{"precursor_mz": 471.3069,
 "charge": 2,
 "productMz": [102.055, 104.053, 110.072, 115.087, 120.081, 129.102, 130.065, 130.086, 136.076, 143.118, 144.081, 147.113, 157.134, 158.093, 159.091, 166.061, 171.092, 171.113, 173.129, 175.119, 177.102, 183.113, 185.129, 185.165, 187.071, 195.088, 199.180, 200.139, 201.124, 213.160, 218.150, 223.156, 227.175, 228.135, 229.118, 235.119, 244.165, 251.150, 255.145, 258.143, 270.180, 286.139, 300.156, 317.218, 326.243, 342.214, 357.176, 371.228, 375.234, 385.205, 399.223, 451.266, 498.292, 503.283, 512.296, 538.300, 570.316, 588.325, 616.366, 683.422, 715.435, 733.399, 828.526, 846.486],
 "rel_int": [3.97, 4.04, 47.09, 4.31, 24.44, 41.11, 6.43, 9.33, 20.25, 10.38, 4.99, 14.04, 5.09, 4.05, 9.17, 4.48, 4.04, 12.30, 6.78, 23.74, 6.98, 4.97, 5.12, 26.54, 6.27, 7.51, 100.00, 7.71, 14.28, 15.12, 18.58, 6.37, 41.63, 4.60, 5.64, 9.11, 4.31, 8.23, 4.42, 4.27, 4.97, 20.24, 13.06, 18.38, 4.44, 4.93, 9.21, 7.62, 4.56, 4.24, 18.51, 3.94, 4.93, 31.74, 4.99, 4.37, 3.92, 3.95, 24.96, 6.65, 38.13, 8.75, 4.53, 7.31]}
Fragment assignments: 102.06 imm E, 129.10 y1-H2O, 130.09 y1-NH3, 147.11 y1, 199.18 a2, 200.14 y2-H2O, 201.12 y2-NH3, 218.15 y2, 227.18 b2, 270.18 int. VIG, 286.14 int. GEV, 300.16 int. IGE, 317.22 y3, 326.24 b3, 357.18 int. GEVA, 399.22 int. VIGE, 503.28 y5, 616.37 y6, 715.44 y7, 828.53 y8
Possible identities:
1. LIVIGEVAK [0.99]
Molecular formula: C44H80N10O12 | Monoisotopic mass: 940.5957 Da | Intensity explained: 54% | Backbone bonds with an ion: 7 of 8 | Observed mass: 940.599 Da

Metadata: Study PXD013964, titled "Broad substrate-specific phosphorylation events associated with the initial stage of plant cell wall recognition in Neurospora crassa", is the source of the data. Organism of origin: Neurospora crassa. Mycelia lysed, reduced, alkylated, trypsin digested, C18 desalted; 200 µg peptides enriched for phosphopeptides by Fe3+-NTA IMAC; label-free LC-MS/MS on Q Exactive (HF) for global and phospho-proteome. The protein sample was treated with trypsin for digestion.